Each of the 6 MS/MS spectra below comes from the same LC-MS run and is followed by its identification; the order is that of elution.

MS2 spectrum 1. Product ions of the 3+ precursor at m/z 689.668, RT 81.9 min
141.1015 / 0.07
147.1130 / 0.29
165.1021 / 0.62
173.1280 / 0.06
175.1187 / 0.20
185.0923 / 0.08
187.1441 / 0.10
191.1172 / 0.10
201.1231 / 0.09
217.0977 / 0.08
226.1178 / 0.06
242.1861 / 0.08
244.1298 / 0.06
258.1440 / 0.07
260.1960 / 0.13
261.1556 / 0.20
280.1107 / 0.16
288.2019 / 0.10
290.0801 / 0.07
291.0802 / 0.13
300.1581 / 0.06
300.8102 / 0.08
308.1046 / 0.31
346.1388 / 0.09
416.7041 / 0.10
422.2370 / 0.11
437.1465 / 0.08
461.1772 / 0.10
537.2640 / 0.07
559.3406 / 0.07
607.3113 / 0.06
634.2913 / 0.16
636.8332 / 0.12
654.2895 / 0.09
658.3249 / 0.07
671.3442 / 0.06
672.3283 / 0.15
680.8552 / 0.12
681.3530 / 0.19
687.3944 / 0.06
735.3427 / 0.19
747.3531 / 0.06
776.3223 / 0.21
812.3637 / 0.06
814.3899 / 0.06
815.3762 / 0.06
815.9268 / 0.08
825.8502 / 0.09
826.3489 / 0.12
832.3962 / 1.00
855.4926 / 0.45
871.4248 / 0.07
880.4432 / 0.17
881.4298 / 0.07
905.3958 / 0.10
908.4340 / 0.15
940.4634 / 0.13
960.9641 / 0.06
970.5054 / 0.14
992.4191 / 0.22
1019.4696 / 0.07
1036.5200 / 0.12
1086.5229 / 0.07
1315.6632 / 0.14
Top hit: FC[+57.0215]ETTIGC[+57.0215]KDPAQGQ[+0.9840]LLK (prob. 0.90); alternatively FC[+57.0215]ETTIGC[+57.0215]KDPAQ[+0.9840]GQLLK (prob. 0.05)
Peak identities for the leading candidate:
141.1015 / 0.07 [n/a]
147.1130 / 0.29 [y1]
165.1021 / 0.62 [n/a]
173.1280 / 0.06 [n/a]
175.1187 / 0.20 [n/a]
185.0923 / 0.08 [n/a]
187.1441 / 0.10 [y3++]
191.1172 / 0.10 [n/a]
201.1231 / 0.09 [n/a]
217.0977 / 0.08 [n/a]
226.1178 / 0.06 [n/a]
242.1861 / 0.08 [y2-H2O]
244.1298 / 0.06 [n/a]
258.1440 / 0.07 [n/a]
260.1960 / 0.13 [y2]
261.1556 / 0.20 [n/a]
280.1107 / 0.16 [a2]
288.2019 / 0.10 [n/a]
290.0801 / 0.07 [n/a]
291.0802 / 0.13 [n/a]
300.1581 / 0.06 [n/a]
300.8102 / 0.08 [n/a]
308.1046 / 0.31 [b2]
346.1388 / 0.09 [n/a]
416.7041 / 0.10 [n/a]
422.2370 / 0.11 [n/a]
437.1465 / 0.08 [b3]
461.1772 / 0.10 [internal GC[+57.0215]KD]
537.2640 / 0.07 [n/a]
559.3406 / 0.07 [y5]
607.3113 / 0.06 [n/a]
634.2913 / 0.16 [n/a]
636.8332 / 0.12 [n/a]
654.2895 / 0.09 [n/a]
658.3249 / 0.07 [y12++]
671.3442 / 0.06 [n/a]
672.3283 / 0.15 [n/a]
680.8552 / 0.12 [n/a]
681.3530 / 0.19 [n/a]
687.3944 / 0.06 [y6]
735.3427 / 0.19 [n/a]
747.3531 / 0.06 [n/a]
776.3223 / 0.21 [n/a]
812.3637 / 0.06 [n/a]
814.3899 / 0.06 [n/a]
815.3762 / 0.06 [n/a]
815.9268 / 0.08 [y15++]
825.8502 / 0.09 [n/a]
826.3489 / 0.12 [n/a]
832.3962 / 1.00 [n/a]
855.4926 / 0.45 [y8]
871.4248 / 0.07 [n/a]
880.4432 / 0.17 [y16++]
881.4298 / 0.07 [n/a]
905.3958 / 0.10 [n/a]
908.4340 / 0.15 [n/a]
940.4634 / 0.13 [n/a]
960.9641 / 0.06 [b17++]
970.5054 / 0.14 [y9]
992.4191 / 0.22 [n/a]
1019.4696 / 0.07 [n/a]
1036.5200 / 0.12 [n/a]
1086.5229 / 0.07 [n/a]
1315.6632 / 0.14 [y12]

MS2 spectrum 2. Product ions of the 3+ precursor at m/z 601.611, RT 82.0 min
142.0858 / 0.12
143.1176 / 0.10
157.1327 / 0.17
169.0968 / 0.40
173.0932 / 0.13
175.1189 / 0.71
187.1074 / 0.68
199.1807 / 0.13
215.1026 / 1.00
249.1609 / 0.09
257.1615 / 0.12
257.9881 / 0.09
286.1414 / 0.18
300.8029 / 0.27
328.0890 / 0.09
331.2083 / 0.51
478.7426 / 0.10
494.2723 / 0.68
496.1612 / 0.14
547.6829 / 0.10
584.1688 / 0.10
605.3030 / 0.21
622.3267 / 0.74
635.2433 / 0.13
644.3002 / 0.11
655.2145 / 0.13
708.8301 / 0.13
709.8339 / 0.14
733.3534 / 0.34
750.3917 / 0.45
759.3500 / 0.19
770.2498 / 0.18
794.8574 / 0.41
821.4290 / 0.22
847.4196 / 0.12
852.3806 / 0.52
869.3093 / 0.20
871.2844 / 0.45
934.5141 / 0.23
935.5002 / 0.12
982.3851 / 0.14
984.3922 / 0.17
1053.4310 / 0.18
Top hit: VDATEESDLAQQYGVR, carrying a sodium ion in place of a proton (+21.982 Da) at an undetermined site (prob. 0.90)
Peak identities:
142.0858 / 0.12 [n/a]
143.1176 / 0.10 [n/a]
157.1327 / 0.17 [n/a]
169.0968 / 0.40 [n/a]
173.0932 / 0.13 [internal AT]
175.1189 / 0.71 [y1]
187.1074 / 0.68 [a2]
199.1807 / 0.13 [n/a]
215.1026 / 1.00 [b2]
249.1609 / 0.09 [n/a]
257.1615 / 0.12 [y2-NH3]
257.9881 / 0.09 [n/a]
286.1414 / 0.18 [b3]
300.8029 / 0.27 [n/a]
328.0890 / 0.09 [n/a]
331.2083 / 0.51 [y3]
478.7426 / 0.10 [n/a]
494.2723 / 0.68 [y4]
496.1612 / 0.14 [n/a]
547.6829 / 0.10 [n/a]
584.1688 / 0.10 [n/a]
605.3030 / 0.21 [y5-NH3]
622.3267 / 0.74 [y5]
635.2433 / 0.13 [n/a]
644.3002 / 0.11 [y11++]
655.2145 / 0.13 [n/a]
708.8301 / 0.13 [y12++]
709.8339 / 0.14 [n/a]
733.3534 / 0.34 [y6-NH3]
750.3917 / 0.45 [y6]
759.3500 / 0.19 [y13++]
770.2498 / 0.18 [n/a]
794.8574 / 0.41 [y14++]
821.4290 / 0.22 [y7]
847.4196 / 0.12 [n/a]
852.3806 / 0.52 [y15++]
869.3093 / 0.20 [b8]
871.2844 / 0.45 [n/a]
934.5141 / 0.23 [y8]
935.5002 / 0.12 [n/a]
982.3851 / 0.14 [b9]
984.3922 / 0.17 [n/a]
1053.4310 / 0.18 [b10]

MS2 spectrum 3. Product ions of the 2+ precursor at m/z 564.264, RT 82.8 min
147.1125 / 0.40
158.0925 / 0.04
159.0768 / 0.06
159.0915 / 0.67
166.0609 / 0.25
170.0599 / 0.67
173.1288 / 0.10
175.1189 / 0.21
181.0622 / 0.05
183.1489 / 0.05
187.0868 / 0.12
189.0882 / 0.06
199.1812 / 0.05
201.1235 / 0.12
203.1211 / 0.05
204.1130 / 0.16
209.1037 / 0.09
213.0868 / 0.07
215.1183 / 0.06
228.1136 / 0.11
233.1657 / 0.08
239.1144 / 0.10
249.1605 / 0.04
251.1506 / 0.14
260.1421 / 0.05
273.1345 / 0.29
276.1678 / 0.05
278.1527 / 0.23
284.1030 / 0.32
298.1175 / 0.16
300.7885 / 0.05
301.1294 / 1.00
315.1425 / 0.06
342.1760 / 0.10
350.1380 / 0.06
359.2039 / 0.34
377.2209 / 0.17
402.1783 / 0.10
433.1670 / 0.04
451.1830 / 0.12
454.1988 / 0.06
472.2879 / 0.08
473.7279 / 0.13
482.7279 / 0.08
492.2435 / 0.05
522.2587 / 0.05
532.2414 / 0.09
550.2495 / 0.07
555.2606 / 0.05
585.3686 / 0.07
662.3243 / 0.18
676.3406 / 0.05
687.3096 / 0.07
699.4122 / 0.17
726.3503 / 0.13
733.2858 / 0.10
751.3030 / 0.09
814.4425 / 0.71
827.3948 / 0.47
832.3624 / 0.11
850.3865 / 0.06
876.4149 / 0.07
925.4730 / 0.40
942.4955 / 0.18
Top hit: YHTSFDVMK (prob. 0.99)
Peak identities:
147.1125 / 0.40 [y1]
158.0925 / 0.04 [n/a]
159.0768 / 0.06 [n/a]
159.0915 / 0.67 [n/a]
166.0609 / 0.25 [n/a]
170.0599 / 0.67 [n/a]
173.1288 / 0.10 [n/a]
175.1189 / 0.21 [n/a]
181.0622 / 0.05 [n/a]
183.1489 / 0.05 [n/a]
187.0868 / 0.12 [n/a]
189.0882 / 0.06 [n/a]
199.1812 / 0.05 [n/a]
201.1235 / 0.12 [n/a]
203.1211 / 0.05 [n/a]
204.1130 / 0.16 [n/a]
209.1037 / 0.09 [n/a]
213.0868 / 0.07 [n/a]
215.1183 / 0.06 [n/a]
228.1136 / 0.11 [n/a]
233.1657 / 0.08 [n/a]
239.1144 / 0.10 [n/a]
249.1605 / 0.04 [n/a]
251.1506 / 0.14 [n/a]
260.1421 / 0.05 [y2-H2O]
273.1345 / 0.29 [a2]
276.1678 / 0.05 [n/a]
278.1527 / 0.23 [y2]
284.1030 / 0.32 [n/a]
298.1175 / 0.16 [n/a]
300.7885 / 0.05 [n/a]
301.1294 / 1.00 [b2]
315.1425 / 0.06 [n/a]
342.1760 / 0.10 [n/a]
350.1380 / 0.06 [n/a]
359.2039 / 0.34 [n/a]
377.2209 / 0.17 [y3]
402.1783 / 0.10 [b3]
433.1670 / 0.04 [n/a]
451.1830 / 0.12 [internal TSFD]
454.1988 / 0.06 [n/a]
472.2879 / 0.08 [n/a]
473.7279 / 0.13 [y8-H2O++]
482.7279 / 0.08 [y8++]
492.2435 / 0.05 [y4]
522.2587 / 0.05 [n/a]
532.2414 / 0.09 [n/a]
550.2495 / 0.07 [n/a]
555.2606 / 0.05 [precursor-H2O++]
585.3686 / 0.07 [n/a]
662.3243 / 0.18 [n/a]
676.3406 / 0.05 [n/a]
687.3096 / 0.07 [n/a]
699.4122 / 0.17 [n/a]
726.3503 / 0.13 [y6]
733.2858 / 0.10 [b6-H2O]
751.3030 / 0.09 [b6]
814.4425 / 0.71 [n/a]
827.3948 / 0.47 [y7]
832.3624 / 0.11 [b7-H2O]
850.3865 / 0.06 [n/a]
876.4149 / 0.07 [n/a]
925.4730 / 0.40 [n/a]
942.4955 / 0.18 [n/a]

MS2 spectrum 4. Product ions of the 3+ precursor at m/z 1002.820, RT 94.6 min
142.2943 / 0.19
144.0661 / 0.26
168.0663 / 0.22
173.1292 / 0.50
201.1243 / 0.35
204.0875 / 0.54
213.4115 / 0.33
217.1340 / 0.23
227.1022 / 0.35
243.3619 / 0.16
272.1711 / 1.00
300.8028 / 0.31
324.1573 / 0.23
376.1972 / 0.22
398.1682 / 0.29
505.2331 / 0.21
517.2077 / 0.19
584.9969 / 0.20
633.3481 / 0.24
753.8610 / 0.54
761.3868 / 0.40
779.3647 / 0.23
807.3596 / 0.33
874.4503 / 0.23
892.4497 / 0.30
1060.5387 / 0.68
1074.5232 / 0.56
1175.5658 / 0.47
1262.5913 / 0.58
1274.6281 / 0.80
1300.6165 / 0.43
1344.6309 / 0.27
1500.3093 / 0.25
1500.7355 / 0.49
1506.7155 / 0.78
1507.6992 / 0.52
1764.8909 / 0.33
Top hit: VTPSQEHLDGPLPEPFSN[+0.9840]GEIQKENSR (prob. 0.90)
Peak identities:
142.2943 / 0.19 [n/a]
144.0661 / 0.26 [n/a]
168.0663 / 0.22 [n/a]
173.1292 / 0.50 [a2]
201.1243 / 0.35 [b2]
204.0875 / 0.54 [n/a]
213.4115 / 0.33 [n/a]
217.1340 / 0.23 [n/a]
227.1022 / 0.35 [internal PE]
243.3619 / 0.16 [n/a]
272.1711 / 1.00 [n/a]
300.8028 / 0.31 [n/a]
324.1573 / 0.23 [internal PEP]
376.1972 / 0.22 [y3]
398.1682 / 0.29 [n/a]
505.2331 / 0.21 [y4]
517.2077 / 0.19 [n/a]
584.9969 / 0.20 [n/a]
633.3481 / 0.24 [n/a]
753.8610 / 0.54 [y13++]
761.3868 / 0.40 [y6]
779.3647 / 0.23 [b7]
807.3596 / 0.33 [n/a]
874.4503 / 0.23 [b8-H2O]
892.4497 / 0.30 [b8]
1060.5387 / 0.68 [y9]
1074.5232 / 0.56 [n/a]
1175.5658 / 0.47 [y10]
1262.5913 / 0.58 [y11]
1274.6281 / 0.80 [b12]
1300.6165 / 0.43 [n/a]
1344.6309 / 0.27 [n/a]
1500.3093 / 0.25 [n/a]
1500.7355 / 0.49 [b14]
1506.7155 / 0.78 [y13]
1507.6992 / 0.52 [n/a]
1764.8909 / 0.33 [n/a]

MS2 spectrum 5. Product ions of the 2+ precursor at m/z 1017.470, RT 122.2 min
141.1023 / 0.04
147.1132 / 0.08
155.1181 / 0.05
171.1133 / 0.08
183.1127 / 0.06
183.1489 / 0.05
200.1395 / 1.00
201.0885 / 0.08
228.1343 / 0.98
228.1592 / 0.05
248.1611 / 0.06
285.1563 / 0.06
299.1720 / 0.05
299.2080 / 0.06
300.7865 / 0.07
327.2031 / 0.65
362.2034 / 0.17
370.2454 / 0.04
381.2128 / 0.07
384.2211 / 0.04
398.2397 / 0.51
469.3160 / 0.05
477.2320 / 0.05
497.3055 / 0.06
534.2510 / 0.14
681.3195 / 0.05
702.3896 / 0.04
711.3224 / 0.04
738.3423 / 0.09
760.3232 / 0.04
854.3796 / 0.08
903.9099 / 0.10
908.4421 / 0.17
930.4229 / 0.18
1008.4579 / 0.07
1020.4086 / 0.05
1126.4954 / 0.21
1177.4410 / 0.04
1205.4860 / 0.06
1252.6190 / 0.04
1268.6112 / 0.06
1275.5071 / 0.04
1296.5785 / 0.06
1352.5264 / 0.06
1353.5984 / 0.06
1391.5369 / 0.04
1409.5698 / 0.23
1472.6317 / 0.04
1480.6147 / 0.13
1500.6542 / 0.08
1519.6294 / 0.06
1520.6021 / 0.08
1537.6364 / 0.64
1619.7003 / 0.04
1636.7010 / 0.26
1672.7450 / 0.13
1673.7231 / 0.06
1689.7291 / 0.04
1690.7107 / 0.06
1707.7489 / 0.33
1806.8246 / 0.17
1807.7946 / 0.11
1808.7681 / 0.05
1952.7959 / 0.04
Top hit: NIVAVGAGFC[+57.0215]DGLGFGDNTK, carrying a sodium ion in place of a proton (+21.982 Da) at an undetermined site (prob. 0.90)
Peak identities:
141.1023 / 0.04 [n/a]
147.1132 / 0.08 [y1]
155.1181 / 0.05 [n/a]
171.1133 / 0.08 [internal VA]
183.1127 / 0.06 [n/a]
183.1489 / 0.05 [n/a]
200.1395 / 1.00 [a2]
201.0885 / 0.08 [n/a]
228.1343 / 0.98 [b2]
228.1592 / 0.05 [n/a]
248.1611 / 0.06 [y2]
285.1563 / 0.06 [internal VGAG]
299.1720 / 0.05 [internal AVGA]
299.2080 / 0.06 [a3]
300.7865 / 0.07 [n/a]
327.2031 / 0.65 [b3]
362.2034 / 0.17 [y3]
370.2454 / 0.04 [a4]
381.2128 / 0.07 [b4-NH3]
384.2211 / 0.04 [n/a]
398.2397 / 0.51 [b4]
469.3160 / 0.05 [a5]
477.2320 / 0.05 [y4]
497.3055 / 0.06 [b5]
534.2510 / 0.14 [y5]
681.3195 / 0.05 [y6]
702.3896 / 0.04 [n/a]
711.3224 / 0.04 [n/a]
738.3423 / 0.09 [y7]
760.3232 / 0.04 [y15-H2O++]
854.3796 / 0.08 [y17++]
903.9099 / 0.10 [y18++]
908.4421 / 0.17 [y9]
930.4229 / 0.18 [n/a]
1008.4579 / 0.07 [precursor-H2O++]
1020.4086 / 0.05 [n/a]
1126.4954 / 0.21 [b11]
1177.4410 / 0.04 [n/a]
1205.4860 / 0.06 [y11]
1252.6190 / 0.04 [n/a]
1268.6112 / 0.06 [n/a]
1275.5071 / 0.04 [n/a]
1296.5785 / 0.06 [n/a]
1352.5264 / 0.06 [n/a]
1353.5984 / 0.06 [n/a]
1391.5369 / 0.04 [n/a]
1409.5698 / 0.23 [y13]
1472.6317 / 0.04 [n/a]
1480.6147 / 0.13 [y14]
1500.6542 / 0.08 [n/a]
1519.6294 / 0.06 [y15-H2O]
1520.6021 / 0.08 [y15-NH3]
1537.6364 / 0.64 [y15]
1619.7003 / 0.04 [n/a]
1636.7010 / 0.26 [y16]
1672.7450 / 0.13 [b17]
1673.7231 / 0.06 [n/a]
1689.7291 / 0.04 [y17-H2O]
1690.7107 / 0.06 [y17-NH3]
1707.7489 / 0.33 [y17]
1806.8246 / 0.17 [y18]
1807.7946 / 0.11 [n/a]
1808.7681 / 0.05 [n/a]
1952.7959 / 0.04 [n/a]

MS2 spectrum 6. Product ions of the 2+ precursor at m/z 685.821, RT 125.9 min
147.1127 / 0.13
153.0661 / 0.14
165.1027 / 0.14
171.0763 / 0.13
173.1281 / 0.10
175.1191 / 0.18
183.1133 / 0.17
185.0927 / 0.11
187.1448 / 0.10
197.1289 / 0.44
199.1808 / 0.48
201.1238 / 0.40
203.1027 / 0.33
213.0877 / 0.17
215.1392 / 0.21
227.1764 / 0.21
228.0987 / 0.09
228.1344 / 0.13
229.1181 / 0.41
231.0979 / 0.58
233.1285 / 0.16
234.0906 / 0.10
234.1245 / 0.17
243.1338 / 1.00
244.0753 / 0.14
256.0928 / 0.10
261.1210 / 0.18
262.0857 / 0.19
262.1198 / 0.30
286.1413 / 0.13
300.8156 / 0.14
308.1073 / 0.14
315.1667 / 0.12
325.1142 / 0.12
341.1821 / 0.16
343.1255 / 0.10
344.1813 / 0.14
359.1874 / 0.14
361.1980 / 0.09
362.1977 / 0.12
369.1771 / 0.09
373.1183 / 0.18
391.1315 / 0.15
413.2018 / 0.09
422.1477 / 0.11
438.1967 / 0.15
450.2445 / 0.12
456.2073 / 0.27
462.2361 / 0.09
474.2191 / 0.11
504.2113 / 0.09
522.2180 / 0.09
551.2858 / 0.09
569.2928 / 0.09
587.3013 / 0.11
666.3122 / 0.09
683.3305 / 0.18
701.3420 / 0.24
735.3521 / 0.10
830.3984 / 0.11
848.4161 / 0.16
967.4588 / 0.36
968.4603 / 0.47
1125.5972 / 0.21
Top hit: LDGTSLNFC[+57.0215]TEL picked at isotope +1 (prob. 0.99)
Peak identities:
147.1127 / 0.13 [n/a]
153.0661 / 0.14 [n/a]
165.1027 / 0.14 [n/a]
171.0763 / 0.13 [n/a]
173.1281 / 0.10 [n/a]
175.1191 / 0.18 [n/a]
183.1133 / 0.17 [n/a]
185.0927 / 0.11 [n/a]
187.1448 / 0.10 [n/a]
197.1289 / 0.44 [n/a]
199.1808 / 0.48 [n/a]
201.1238 / 0.40 [a2]
203.1027 / 0.33 [n/a]
213.0877 / 0.17 [n/a]
215.1392 / 0.21 [n/a]
227.1764 / 0.21 [n/a]
228.0987 / 0.09 [n/a]
228.1344 / 0.13 [n/a]
229.1181 / 0.41 [b2]
231.0979 / 0.58 [n/a]
233.1285 / 0.16 [n/a]
234.0906 / 0.10 [n/a]
234.1245 / 0.17 [n/a]
243.1338 / 1.00 [y2-H2O]
244.0753 / 0.14 [n/a]
256.0928 / 0.10 [n/a]
261.1210 / 0.18 [n/a]
262.0857 / 0.19 [n/a]
262.1198 / 0.30 [n/a]
286.1413 / 0.13 [b3]
300.8156 / 0.14 [n/a]
308.1073 / 0.14 [n/a]
315.1667 / 0.12 [internal SLN]
325.1142 / 0.12 [n/a]
341.1821 / 0.16 [n/a]
343.1255 / 0.10 [n/a]
344.1813 / 0.14 [y3-H2O]
359.1874 / 0.14 [n/a]
361.1980 / 0.09 [n/a]
362.1977 / 0.12 [y3]
369.1771 / 0.09 [b4-H2O]
373.1183 / 0.18 [n/a]
391.1315 / 0.15 [n/a]
413.2018 / 0.09 [n/a]
422.1477 / 0.11 [internal NFC[+57.0215]]
438.1967 / 0.15 [n/a]
450.2445 / 0.12 [n/a]
456.2073 / 0.27 [b5-H2O]
462.2361 / 0.09 [internal SLNF]
474.2191 / 0.11 [b5]
504.2113 / 0.09 [y4-H2O]
522.2180 / 0.09 [y4]
551.2858 / 0.09 [n/a]
569.2928 / 0.09 [b6-H2O]
587.3013 / 0.11 [b6]
666.3122 / 0.09 [n/a]
683.3305 / 0.18 [b7-H2O]
701.3420 / 0.24 [b7]
735.3521 / 0.10 [n/a]
830.3984 / 0.11 [b8-H2O]
848.4161 / 0.16 [b8]
967.4588 / 0.36 [n/a]
968.4603 / 0.47 [n/a]
1125.5972 / 0.21 [n/a]

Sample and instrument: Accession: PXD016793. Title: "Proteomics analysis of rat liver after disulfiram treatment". The sample material stems from Rattus norvegicus. Digestion of the proteins employed trypsin. Acquired on Q Exactive with HCD.